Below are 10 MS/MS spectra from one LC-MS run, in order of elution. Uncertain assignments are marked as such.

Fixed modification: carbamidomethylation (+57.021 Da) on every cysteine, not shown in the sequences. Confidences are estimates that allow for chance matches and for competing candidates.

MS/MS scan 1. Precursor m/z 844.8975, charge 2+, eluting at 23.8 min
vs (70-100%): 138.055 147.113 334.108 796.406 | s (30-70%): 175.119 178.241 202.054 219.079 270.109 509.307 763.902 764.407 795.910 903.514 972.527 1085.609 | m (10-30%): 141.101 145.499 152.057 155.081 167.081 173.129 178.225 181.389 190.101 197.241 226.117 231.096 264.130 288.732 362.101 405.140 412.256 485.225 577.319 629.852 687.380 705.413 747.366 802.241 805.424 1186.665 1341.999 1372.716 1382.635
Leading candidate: AM[+15.9949]DATLS[+79.9663]PTKTETVK (confident, 99%)
Calculated monoisotopic mass: 1687.7740 Da
Precursor mass error: +3.8 ppm
Residues whose order the peaks leave open: A1-M2, T5-S7, P8-T9, T11-V14
What each peak is: y1 = 147.113 | b2-CH4SO = 155.081 | b2 = 219.079 | b3-CH4SO = 270.109 | b3 = 334.108 | b4 = 405.140 | y5 = 577.319 | y6 = 705.413 | precursor-H3PO4++ = 795.910 | y8 = 903.514 | y9-H3PO4 = 972.527 | y10-H3PO4 = 1085.609 | y11-H3PO4 = 1186.665

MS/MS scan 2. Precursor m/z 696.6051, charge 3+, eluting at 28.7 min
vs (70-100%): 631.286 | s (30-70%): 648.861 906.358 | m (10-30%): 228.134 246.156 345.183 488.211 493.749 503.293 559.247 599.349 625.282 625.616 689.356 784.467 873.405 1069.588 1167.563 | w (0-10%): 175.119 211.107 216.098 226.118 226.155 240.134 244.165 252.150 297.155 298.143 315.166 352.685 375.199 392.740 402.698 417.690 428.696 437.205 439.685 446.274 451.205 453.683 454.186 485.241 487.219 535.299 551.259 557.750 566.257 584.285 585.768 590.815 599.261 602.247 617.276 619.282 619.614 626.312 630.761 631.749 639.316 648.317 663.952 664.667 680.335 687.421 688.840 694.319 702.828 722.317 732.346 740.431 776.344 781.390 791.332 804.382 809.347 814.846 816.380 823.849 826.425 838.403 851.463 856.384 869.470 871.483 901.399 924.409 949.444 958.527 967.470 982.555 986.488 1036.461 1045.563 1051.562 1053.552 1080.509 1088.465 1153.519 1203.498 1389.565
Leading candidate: RDTDAYS[+79.9663]DLS[+79.9663]DGEKEAR (confident, 99%)
Calculated monoisotopic mass: 2086.7882 Da
Precursor mass error: +2.5 ppm
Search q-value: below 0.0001
Residues whose order the peaks leave open: R1-D4, S7-S10, G12-E13
What each peak is: y1 = 175.119 | y2 = 246.156 | y4++ = 252.150 | internal-GEK-H2O = 297.155 | internal-GEK = 315.166 | y6++ = 345.183 | y3 = 375.199 | y7++ = 402.698 | y8-H3PO4++ = 437.205 | b8-H3PO4++ = 453.683 | b8-H3PO4++ isotope = 454.186 | b4 = 488.211 | y9-H3PO4++ = 493.749 | y4 = 503.293 | y10-H3PO4++ = 551.259 | b5 = 559.247 | precursor-H3PO4+++ = 663.952 | y6 = 689.356 | a6 = 694.319 | b6 = 722.317 | b7-H3PO4 = 791.332 | y7 = 804.382 | y8-H3PO4 = 873.405 | b8-H3PO4 = 906.358 | y9-H3PO4 = 986.488

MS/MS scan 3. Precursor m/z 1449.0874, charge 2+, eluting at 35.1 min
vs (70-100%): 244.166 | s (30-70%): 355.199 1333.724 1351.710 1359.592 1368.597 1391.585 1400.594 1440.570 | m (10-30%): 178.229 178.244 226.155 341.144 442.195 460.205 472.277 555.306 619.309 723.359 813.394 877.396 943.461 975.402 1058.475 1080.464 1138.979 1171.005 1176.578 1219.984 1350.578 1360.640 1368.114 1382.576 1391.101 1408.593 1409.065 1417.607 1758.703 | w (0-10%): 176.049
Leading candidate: ETQTPLATHQS[+79.9663]EEDEEDEEM[+15.9949]VEPK (likely, 65%); alternatively ETQTPLAT[+79.9663]HQSEEDEEDEEM[+15.9949]VEPK (unlikely, 20%)
What each peak is for the leading candidate: y2-H2O = 226.155 | y2 = 244.166 | b3-H2O = 341.144 | y3-H2O = 355.199 | b4-H2O = 442.195 | b4 = 460.205 | y4 = 472.277 | y5 = 619.309 | y7-CH4SO = 813.394 | y7 = 877.396 | y8-NH3 = 975.402 | precursor-NH3++ = 1440.570

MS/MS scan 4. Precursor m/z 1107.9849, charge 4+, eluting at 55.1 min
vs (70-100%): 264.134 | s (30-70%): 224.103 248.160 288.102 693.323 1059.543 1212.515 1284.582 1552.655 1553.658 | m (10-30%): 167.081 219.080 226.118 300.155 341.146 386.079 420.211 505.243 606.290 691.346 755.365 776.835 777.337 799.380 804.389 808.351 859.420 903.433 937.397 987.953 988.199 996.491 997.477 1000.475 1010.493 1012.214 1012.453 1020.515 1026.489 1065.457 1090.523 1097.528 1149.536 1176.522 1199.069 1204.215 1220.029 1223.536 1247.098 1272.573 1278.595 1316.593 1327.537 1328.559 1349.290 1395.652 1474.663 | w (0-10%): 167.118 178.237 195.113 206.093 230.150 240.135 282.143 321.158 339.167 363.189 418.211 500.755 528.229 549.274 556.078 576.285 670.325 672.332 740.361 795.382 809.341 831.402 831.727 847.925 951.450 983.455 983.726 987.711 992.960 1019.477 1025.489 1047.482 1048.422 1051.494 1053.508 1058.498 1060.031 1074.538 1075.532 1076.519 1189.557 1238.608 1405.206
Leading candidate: M[+15.9949]AS[+79.9663]PPPSGPPSAAHTPFHQSPVEEKSEPQDFQEDSWGDTK (probable, 85%)
Calculated monoisotopic mass: 4427.8954 Da
Precursor mass error: +3.4 ppm
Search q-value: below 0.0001
Residues whose order the peaks leave open: M1-A2, P4-E27, P28-Q29, T39-K40
What each peak is: b2 = 219.080 | y2-H2O = 230.150 | y2 = 248.160 | internal-PPS-H2O = 264.134 | internal-PPS = 282.143 | b3-H3PO4 = 288.102 | internal-PPSG = 339.167 | internal-PQD = 341.146 | y3 = 363.189 | b3 = 386.079 | y4 = 420.211 | y5 = 606.290 | y6 = 693.323 | y13++ = 776.835 | y13++ isotope = 777.337 | y7 = 808.351 | y8 = 937.397 | y9-NH3 = 1048.422 | y9 = 1065.457 | y10 = 1212.515 | y11 = 1327.537 | y13 = 1552.655 | y13 isotope = 1553.658

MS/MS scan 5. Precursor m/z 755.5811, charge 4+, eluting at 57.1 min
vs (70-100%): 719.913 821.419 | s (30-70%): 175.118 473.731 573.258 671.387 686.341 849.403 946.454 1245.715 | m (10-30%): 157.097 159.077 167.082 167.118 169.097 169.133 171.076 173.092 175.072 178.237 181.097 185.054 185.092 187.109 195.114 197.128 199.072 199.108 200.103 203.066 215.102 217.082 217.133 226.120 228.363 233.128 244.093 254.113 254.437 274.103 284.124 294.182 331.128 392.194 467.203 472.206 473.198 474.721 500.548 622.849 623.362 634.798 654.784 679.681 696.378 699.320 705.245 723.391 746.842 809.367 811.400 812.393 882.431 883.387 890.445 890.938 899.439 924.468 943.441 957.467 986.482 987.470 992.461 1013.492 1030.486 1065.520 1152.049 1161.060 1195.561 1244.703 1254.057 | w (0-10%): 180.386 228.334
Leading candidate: ASDSGPSSSSSSSSS[+79.9663]PPRTPFPYITCHR (possible, 55%); alternatively ASDSGPSSSSSSSS[+79.9663]SPPRTPFPYITCHR (unlikely, 15%)
What each peak is for the leading candidate: b2 = 159.077 | y1 = 175.118 | b3 = 274.103 | y3 = 472.206 | y7++ = 473.731 | y4 = 573.258 | y5 = 686.341 | internal-PPRTPF = 696.378 | y13++ = 821.419 | y6 = 849.403 | y15-H3PO4++ = 899.439 | y7 = 946.454 | y17-H3PO4++ = 986.482

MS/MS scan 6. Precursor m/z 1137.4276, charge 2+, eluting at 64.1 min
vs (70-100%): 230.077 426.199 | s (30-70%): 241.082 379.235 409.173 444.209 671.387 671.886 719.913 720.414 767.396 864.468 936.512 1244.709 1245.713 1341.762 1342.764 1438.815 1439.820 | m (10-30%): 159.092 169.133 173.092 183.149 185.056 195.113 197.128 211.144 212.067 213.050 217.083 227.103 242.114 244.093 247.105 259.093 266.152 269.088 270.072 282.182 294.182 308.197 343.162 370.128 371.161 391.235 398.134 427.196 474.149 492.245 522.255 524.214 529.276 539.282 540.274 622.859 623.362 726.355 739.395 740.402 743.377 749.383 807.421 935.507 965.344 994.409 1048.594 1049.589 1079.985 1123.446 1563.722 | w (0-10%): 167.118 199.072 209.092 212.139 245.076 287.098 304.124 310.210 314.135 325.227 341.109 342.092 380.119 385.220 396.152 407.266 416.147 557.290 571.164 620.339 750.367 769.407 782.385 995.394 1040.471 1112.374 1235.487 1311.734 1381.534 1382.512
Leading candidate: DNLTLWTS[+79.9663]DQQDDDGGEGNN (possible, 60%); alternatively DNLTLWT[+79.9663]SDQQDDDGGEGNN (unlikely, 25%)
What each peak is for the leading candidate: Imm-W = 159.092 | b2-H2O = 212.067 | b2-NH3 = 213.050 | b2 = 230.077 | internal-GGE = 244.093 | y2 = 247.105 | y3-NH3 = 287.098 | y3 = 304.124 | b3 = 343.162 | y4-NH3 = 416.147 | b4-H2O = 426.199 | b4 = 444.209 | internal-QDDD = 474.149 | b5-H2O = 539.282 | b5-NH3 = 540.274 | b5 = 557.290 | b6-NH3 = 726.355 | b6 = 743.377 | b8-NH3 = 994.409

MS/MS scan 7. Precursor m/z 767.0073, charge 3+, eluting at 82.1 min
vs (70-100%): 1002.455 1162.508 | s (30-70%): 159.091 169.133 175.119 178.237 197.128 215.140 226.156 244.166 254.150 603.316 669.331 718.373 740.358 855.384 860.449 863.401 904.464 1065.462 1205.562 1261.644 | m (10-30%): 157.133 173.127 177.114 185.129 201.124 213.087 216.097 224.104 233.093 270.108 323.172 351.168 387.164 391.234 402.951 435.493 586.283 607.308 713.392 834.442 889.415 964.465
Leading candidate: LAS[+79.9663]IDEKNWPSDEMPDFPK (probable, 90%)
Calculated monoisotopic mass: 2297.9916 Da
Precursor mass error: +3.7 ppm
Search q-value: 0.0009
Residues whose order the peaks leave open: L1-A2, S3-W9, S11-D12, E13-M14, P15-D16, P18-K19
What each peak is: a2 = 157.133 | Imm-W = 159.091 | b2 = 185.129 | y2-H2O = 226.156 | y2 = 244.166 | b3-H3PO4 = 254.150 | y3 = 391.234 | y5-NH3 = 586.283 | y5 = 603.316 | y7 = 863.401 | y9 = 1065.462 | y10 = 1162.508

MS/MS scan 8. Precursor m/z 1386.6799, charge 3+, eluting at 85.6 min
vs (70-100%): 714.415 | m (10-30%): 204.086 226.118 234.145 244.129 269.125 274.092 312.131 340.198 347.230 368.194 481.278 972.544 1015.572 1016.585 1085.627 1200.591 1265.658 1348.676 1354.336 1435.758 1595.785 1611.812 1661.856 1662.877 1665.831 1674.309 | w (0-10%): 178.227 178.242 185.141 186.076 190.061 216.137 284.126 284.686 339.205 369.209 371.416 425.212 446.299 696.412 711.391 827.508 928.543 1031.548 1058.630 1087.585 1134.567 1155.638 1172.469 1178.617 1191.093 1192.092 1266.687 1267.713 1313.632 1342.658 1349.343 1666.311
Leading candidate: AATITGTLSRIS[+79.9663]LNDDEEEKGTNPEGLSYSTLPGNVISK (likely, 80%)
What each peak is: a3 = 216.137 | b3-H2O = 226.118 | y2 = 234.145 | b3 = 244.129 | internal-PGN = 269.125 | b4-H2O = 339.205 | y3 = 347.230 | internal-PGNV = 368.194 | internal-TLPG = 369.209 | y4 = 446.299 | internal-PGNVI = 481.278 | y7-H2O = 696.412 | b8-H2O = 711.391 | y7 = 714.415 | y8 = 827.508 | y9 = 928.543 | b10 = 972.544 | y10 = 1015.572 | y20++ = 1031.548 | b11 = 1085.627 | y12 = 1265.658 | b13-H3PO4 = 1267.713 | b13-NH3 = 1348.676 | y14 = 1435.758 | b16-H3PO4 = 1611.812 | y16 = 1661.856 | y31-H3PO4++ = 1666.311

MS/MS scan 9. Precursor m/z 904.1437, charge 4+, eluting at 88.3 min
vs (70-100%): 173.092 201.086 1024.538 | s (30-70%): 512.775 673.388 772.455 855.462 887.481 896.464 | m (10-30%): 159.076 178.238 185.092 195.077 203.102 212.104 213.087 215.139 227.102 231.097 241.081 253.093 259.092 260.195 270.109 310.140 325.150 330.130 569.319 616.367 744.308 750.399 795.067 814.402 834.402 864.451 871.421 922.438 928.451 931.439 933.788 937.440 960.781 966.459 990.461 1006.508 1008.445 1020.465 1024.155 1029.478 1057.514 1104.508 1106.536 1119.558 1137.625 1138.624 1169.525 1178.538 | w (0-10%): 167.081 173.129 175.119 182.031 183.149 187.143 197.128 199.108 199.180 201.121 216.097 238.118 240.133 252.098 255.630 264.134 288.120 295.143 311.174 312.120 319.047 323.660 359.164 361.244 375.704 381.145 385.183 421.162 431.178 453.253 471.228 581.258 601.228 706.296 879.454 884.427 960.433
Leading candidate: AEETGMS[+79.9663]SEDDGLPRS[+79.9663]PPEMSLLHDVGPGTTIK (possible, 40%); alternatively AEETGMSS[+79.9663]EDDGLPRS[+79.9663]PPEMSLLHDVGPGTTIK (possible, 40%)
What each peak is for the leading candidate: internal-TG = 159.076 | a2 = 173.092 | internal-SL-CO = 173.129 | internal-TT-H2O = 185.092 | internal-TI-CO = 187.143 | internal-TI-H2O = 197.128 | internal-PE-CO = 199.108 | b2 = 201.086 | internal-SL = 201.121 | internal-TT = 203.102 | internal-GPG = 212.104 | internal-ET-H2O = 213.087 | internal-TI = 215.139 | internal-PE = 227.102 | internal-ET = 231.097 | internal-EE-H2O = 241.081 | internal-HD = 253.093 | internal-EE = 259.092 | y2 = 260.195 | internal-ETG-H2O = 270.109 | internal-ETG = 288.120 | internal-VGPG = 311.174 | b3-H2O = 312.120 | b3 = 330.130 | y3 = 361.244 | internal-PRS[+79.9663] = 421.162 | b4 = 431.178 | y10++ = 512.775 | y11++ = 569.319 | b6-H2O = 601.228 | y6 = 616.367 | y7 = 673.388 | internal-PRS[+79.9663]PPE = 744.308 | y8 = 772.455 | y24+++ = 871.421 | y9 = 887.481 | y17++ = 896.464 | y10 = 1024.538 | y20++ = 1106.536 | y11 = 1137.625 | y11 isotope = 1138.624

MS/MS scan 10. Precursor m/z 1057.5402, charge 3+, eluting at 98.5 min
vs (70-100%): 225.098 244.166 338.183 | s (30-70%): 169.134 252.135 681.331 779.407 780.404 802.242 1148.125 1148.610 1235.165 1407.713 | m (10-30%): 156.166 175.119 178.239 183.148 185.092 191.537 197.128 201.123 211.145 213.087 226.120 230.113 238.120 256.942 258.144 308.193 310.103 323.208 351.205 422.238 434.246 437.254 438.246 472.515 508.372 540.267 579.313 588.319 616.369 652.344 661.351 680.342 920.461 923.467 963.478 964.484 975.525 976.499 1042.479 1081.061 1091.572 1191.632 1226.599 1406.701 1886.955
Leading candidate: SHLVNEVPVLAS[+79.9663]PDLLSEVSEMKQDLIK (likely, 80%); alternatively SHLVNEVPVLASPDLLS[+79.9663]EVSEMKQDLIK (unlikely, 5%)
What each peak is for the leading candidate: b2 = 225.098 | b3 = 338.183 | b4 = 437.254 | y7++ = 438.246 | y5 = 616.369 | a6 = 652.344 | b6 = 680.342 | b7 = 779.407 | b9 = 975.525 | y9 = 1091.572 | y12 = 1406.701

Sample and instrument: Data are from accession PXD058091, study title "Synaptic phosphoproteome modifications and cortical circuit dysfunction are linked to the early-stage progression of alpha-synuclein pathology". The sample was prepared from Mus musculus. Sample details: strain: C57; material: sensorimotor cortex homogenate; treatment: alpha-synuclein preformed fibrils; time: 3 months post-injection; extract: phosphopeptide enrichment (PolyMAC). Enzyme used for proteolysis: trypsin. The mass spectrometer used was Orbitrap Fusion Lumos, with HCD as the fragmentation method.